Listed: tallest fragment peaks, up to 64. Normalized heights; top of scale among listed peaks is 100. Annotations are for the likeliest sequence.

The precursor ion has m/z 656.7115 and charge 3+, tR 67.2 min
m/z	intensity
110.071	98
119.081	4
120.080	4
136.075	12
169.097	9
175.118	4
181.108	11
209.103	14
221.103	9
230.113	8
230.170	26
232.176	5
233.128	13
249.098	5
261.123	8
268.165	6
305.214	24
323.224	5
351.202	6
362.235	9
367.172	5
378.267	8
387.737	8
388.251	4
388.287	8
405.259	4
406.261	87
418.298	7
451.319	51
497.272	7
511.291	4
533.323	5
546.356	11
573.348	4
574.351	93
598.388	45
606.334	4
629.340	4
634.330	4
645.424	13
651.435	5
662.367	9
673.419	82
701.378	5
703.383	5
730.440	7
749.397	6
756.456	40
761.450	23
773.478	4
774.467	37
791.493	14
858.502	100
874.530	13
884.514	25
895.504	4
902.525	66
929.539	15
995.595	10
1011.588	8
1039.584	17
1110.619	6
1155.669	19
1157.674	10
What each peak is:
- y1 +K(tmtpro), 451.319
- y2 +F, 598.388
- y3 +Y, 761.450
- y4 +P, 858.502
- y5 +A, 929.539
- b1 +(tmtpro)-T, 406.261
- b3 +PA, 574.351
- b4 +V, 673.419
- b5 +T, 774.467
- b6 +Q, 902.525
- b7 +H, 1039.584
- b8 +A, 1110.619
- b5-H2O, 756.456
- b6-H2O, 884.514
- b7-H2O(2+), 511.291
- a1, 378.267
- a3, 546.356
- a4, 645.424
- a6, 874.530
- a7, 1011.588
- internal PA, 169.097
- internal HA-CO, 181.108
- internal HA, 209.103
- internal TQ, 230.113
- internal PY-CO, 233.128
- internal PY, 261.123
- internal PAV, 268.165
- internal TQH, 367.172
- internal PAVTQ, 497.272
- internal PAVTQH, 634.330
- Imm-H, 110.071
- Imm-F, 120.080
- Imm-Y, 136.075
- whole tag, 305.214
Likeliest peptide: (tmtpro)-TPAVTQHAPYFK(tmtpro) (99%)
PTMs: a TMTpro tag on the N-terminus and a TMTpro tag on K12; Molecular formula: C80[13C]14H144N18[15N]4O23; Error: +0.0 ppm; Intensity explained: 81%; Bond coverage: 10 of 11; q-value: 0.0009; Neutral mass: 1967.113 Da; Peptide ends: one end was not made by the enzyme

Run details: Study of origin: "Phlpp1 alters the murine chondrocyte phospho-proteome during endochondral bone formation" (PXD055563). The biological material was derived from Mus musculus. Sample details: material: chondrocytes; extract: total protein (unenriched); fraction: 01. Digestion of the proteins employed trypsin. The mass spectrometer used for acquisition was Orbitrap Fusion Lumos.